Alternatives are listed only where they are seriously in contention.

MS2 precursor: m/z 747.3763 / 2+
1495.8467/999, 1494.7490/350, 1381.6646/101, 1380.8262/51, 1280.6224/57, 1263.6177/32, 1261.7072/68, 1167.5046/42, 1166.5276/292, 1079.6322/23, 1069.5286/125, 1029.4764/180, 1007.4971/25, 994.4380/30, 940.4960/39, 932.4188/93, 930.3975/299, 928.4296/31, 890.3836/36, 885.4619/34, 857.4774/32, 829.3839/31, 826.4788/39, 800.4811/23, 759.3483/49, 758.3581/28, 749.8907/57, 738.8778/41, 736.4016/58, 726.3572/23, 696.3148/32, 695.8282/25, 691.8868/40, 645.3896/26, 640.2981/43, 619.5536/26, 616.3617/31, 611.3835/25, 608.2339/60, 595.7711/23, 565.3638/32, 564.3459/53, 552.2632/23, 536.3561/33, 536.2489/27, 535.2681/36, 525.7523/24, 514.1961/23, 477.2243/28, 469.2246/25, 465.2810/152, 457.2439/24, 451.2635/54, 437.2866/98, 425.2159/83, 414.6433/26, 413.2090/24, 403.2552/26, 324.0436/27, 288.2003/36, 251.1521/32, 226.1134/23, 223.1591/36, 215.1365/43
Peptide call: LTLHVGDGFEFMK
Reliability: 0.99
Mods: none
Molecular formula: C69H104N16O19S
Backbone bonds with an ion: 7 of 12
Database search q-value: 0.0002
Source protein: Spermidine synthase (Srm, Q64674)
Observed mass: 1492.738 Da
Residues the ladder does not order: L1-T2, G6-D7, G8-F9, F11-K13
Ion assignments:
1495.8467/999 (?), 1494.7490/350 (?), 1381.6646/101 (?), 1380.8262/51 (?), 1280.6224/57 (?), 1263.6177/32 (?), 1261.7072/68 (?), 1167.5046/42 (?), 1166.5276/292 (y10), 1079.6322/23 (?), 1069.5286/125 (b10), 1029.4764/180 (y9), 1007.4971/25 (?), 994.4380/30 (?), 940.4960/39 (b9), 932.4188/93 (?), 930.3975/299 (y8), 928.4296/31 (?), 890.3836/36 (?), 885.4619/34 (?), 857.4774/32 (?), 829.3839/31 (?), 826.4788/39 (?), 800.4811/23 (?), 759.3483/49 (?), 758.3581/28 (y6), 749.8907/57 (?), 738.8778/41 (p-17^2), 736.4016/58 (b7), 726.3572/23 (?), 696.3148/32 (?), 695.8282/25 (?), 691.8868/40 (?), 645.3896/26 (?), 640.2981/43 (y11^2), 619.5536/26 (?), 616.3617/31 (?), 611.3835/25 (?), 608.2339/60 (?), 595.7711/23 (?), 565.3638/32 (?), 564.3459/53 (b5), 552.2632/23 (?), 536.3561/33 (a5), 536.2489/27 (y4-18), 535.2681/36 (b10^2), 525.7523/24 (?), 514.1961/23 (?), 477.2243/28 (?), 469.2246/25 (?), 465.2810/152 (b4), 457.2439/24 (?), 451.2635/54 (int. TLHV), 437.2866/98 (a4), 425.2159/83 (y3), 414.6433/26 (?), 413.2090/24 (?), 403.2552/26 (?), 324.0436/27 (?), 288.2003/36 (?), 251.1521/32 (?), 226.1134/23 (?), 223.1591/36 (?), 215.1365/43 (b2)

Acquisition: Source organism: Mus musculus. Experimental condition: material: sperm from caudal epididymis; time: 8 weeks old; multiplexed genotypes: Tmem232 knockout and wild type. Digested with trypsin. The instrument used was timsTOF Pro. Note that fragments of known charge are reported as if singly charged.